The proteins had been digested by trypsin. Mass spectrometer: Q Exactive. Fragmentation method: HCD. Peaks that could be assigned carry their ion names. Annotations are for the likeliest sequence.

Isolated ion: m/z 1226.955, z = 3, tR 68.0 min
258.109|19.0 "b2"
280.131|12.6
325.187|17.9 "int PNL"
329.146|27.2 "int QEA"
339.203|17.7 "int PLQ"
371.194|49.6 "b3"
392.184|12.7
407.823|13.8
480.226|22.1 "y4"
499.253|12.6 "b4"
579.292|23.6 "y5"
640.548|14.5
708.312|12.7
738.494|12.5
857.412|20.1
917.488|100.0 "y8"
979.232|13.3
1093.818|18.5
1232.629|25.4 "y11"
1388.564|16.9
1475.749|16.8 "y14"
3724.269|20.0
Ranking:
1. QELQEALTSMGLGSLFSSPNLSGVSEVPLQVSSMR (60%)